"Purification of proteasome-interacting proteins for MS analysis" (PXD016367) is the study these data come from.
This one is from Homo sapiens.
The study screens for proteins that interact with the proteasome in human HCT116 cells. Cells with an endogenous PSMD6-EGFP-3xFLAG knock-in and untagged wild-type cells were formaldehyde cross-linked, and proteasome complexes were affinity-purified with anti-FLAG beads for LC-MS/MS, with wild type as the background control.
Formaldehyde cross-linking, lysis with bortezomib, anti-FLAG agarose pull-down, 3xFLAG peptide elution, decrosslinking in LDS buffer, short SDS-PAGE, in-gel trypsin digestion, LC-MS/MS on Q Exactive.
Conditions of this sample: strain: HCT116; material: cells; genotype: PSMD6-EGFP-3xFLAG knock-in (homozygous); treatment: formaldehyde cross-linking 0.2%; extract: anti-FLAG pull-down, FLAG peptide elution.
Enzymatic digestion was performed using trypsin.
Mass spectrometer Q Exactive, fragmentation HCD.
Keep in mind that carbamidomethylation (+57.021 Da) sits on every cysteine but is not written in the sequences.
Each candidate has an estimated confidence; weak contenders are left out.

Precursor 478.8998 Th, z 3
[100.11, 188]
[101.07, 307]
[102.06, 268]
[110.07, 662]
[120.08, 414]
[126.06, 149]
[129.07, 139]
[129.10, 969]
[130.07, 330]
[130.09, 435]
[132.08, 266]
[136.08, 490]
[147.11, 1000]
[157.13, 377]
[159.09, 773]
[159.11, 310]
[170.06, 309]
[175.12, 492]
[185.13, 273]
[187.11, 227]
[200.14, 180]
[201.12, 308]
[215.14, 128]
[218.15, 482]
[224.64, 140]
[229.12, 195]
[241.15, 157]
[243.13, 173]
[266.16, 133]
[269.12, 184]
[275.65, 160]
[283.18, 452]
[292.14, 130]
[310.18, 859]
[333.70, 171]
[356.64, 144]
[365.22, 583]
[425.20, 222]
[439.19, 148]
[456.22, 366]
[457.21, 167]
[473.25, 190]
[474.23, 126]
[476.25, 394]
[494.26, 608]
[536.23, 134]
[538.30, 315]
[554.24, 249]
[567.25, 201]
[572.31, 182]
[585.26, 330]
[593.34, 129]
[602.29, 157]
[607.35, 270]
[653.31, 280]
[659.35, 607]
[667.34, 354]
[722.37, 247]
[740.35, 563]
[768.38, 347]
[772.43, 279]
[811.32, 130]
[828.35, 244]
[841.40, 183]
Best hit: [+42.0106]-EREQQDLEFAK
Confidence: 55%
Fragment assignments: 101.07 (immonium Q); 102.06 (immonium E); 120.08 (immonium F); 129.10 (y1-H2O); 130.09 (y1-NH3); 147.11 (y1); 200.14 (y2-H2O); 201.12 (y2-NH3); 218.15 (y2); 365.22 (y3); 439.19 (b3-H2O); 457.21 (b3); 476.25 (y4-H2O); 494.26 (y4); 567.25 (b4-H2O); 585.26 (b4); 607.35 (y5); 722.37 (y6); 811.32 (b6-NH3); 828.35 (b6)